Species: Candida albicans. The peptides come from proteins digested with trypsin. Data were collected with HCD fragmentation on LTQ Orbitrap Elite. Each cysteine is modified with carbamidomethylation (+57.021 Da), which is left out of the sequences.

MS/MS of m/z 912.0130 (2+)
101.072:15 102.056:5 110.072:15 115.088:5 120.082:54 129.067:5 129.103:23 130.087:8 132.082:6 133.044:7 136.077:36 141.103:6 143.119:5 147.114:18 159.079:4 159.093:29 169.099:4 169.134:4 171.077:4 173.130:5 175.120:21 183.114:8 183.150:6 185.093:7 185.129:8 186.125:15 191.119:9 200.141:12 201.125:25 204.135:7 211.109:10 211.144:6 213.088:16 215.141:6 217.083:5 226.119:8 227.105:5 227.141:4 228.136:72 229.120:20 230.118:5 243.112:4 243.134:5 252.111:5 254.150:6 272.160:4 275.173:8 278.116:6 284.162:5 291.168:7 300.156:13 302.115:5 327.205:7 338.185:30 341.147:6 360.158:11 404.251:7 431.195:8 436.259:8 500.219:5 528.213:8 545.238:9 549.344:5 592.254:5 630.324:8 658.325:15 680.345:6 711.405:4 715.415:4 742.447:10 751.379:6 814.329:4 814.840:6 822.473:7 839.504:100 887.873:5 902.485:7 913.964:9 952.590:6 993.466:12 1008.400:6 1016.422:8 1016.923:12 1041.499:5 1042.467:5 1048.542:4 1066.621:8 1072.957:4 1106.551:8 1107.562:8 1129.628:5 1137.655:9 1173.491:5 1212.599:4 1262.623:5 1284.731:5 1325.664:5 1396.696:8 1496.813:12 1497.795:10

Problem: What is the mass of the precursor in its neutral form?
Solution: By the relation M = (m/z − 1.00728) × 2, M is 1822.011 Da.

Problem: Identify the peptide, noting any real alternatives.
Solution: INVPDFANLPPLQLGSK
Probability: 0.98
Next best: none found

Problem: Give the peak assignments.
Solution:
immonium Q 101.072
immonium F 120.082
y1-18 129.103
y1-17 130.087
y1 147.114
a2 200.141
b2-17 211.109
b2 228.136
y3 291.168
b3 327.205
int(PDF) 360.158
y4 404.251
int(PDFA) 431.195
int(PPLQ) 436.259
int(PDFAN) 545.238
int(PPLQL) 549.344
int(PDFANL) 658.325
y7 742.447
y8-17 822.473
y8 839.504
y9 952.590
y10 1066.621
y11 1137.655
y12 1284.731
y14 1496.813

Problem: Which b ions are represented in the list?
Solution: b2 and b3.

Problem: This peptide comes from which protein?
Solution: Uncharacterized protein (CAALFM_C105660CA, A0A1D8PDK7), residues 72 to 88.